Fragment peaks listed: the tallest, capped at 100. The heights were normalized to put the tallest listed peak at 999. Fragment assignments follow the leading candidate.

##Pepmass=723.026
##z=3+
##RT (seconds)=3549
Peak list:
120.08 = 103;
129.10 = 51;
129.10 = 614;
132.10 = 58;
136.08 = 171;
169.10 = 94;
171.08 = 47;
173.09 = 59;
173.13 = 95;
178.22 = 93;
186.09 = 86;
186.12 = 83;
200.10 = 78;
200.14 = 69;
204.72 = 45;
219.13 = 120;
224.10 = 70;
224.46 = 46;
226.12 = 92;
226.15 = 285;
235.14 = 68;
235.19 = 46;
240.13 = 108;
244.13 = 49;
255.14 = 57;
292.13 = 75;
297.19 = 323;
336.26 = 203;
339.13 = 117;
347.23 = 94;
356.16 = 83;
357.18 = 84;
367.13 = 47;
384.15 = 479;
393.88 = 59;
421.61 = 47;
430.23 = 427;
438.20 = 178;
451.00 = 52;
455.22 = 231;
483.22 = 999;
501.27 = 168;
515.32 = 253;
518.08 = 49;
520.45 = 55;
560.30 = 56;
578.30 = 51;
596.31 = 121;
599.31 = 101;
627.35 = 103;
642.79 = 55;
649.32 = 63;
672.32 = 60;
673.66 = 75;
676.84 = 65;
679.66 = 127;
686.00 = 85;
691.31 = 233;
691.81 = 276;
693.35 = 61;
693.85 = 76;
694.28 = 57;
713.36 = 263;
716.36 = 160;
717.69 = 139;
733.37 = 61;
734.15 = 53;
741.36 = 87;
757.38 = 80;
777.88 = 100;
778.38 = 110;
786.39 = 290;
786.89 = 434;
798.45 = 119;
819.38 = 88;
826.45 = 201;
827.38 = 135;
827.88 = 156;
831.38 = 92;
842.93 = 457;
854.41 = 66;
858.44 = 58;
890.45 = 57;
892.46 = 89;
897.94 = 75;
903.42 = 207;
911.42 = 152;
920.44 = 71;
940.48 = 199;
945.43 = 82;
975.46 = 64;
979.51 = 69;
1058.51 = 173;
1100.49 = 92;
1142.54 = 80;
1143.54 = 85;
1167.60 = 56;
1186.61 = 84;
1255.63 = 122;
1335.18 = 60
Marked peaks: y4 at 430.23 | y5 at 501.27 | y7 at 716.36 | y8 at 831.38 | y9 at 945.43 | y10 at 1058.51 | y11 at 1186.61 | y13 2+ at 693.35 | y15 2+ at 786.39 | y16 2+ at 842.93 | y17 2+ at 892.46 | b4 at 384.15 | b5 at 483.22 | b6 at 596.31 | y12-NH3 2+ at 649.32 | y15-NH3 2+ at 777.88 | y18-H2O 2+ at 940.48 | b4-NH3 at 367.13 | b6-H2O at 578.30 | a2 at 171.08 | a4 at 356.16 | a5 at 455.22 | int APK at 297.19 | y13 2+ isotope at 693.85 | y15-NH3 2+ isotope at 778.38 | y15 2+ isotope at 786.89
Leading candidate: (-17.03)-QSANVLGEAQKLNDSQAPKAD (confidence 99%)
Intensity explained: 41% | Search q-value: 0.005 | From protein: Immunoglobulin G-binding protein A (spa, P38507) | Position in protein: 74-94 | Stretches of unproven order: Q1-N4, G7-E8, A9-Q10, S15-Q16, P18-D21

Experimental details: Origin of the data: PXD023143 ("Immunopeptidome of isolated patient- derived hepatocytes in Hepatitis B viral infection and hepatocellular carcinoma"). This one is from Homo sapiens. Digestion protocol: none (no protease). The spectra come from Orbitrap Fusion Lumos, and fragmentation was by HCD.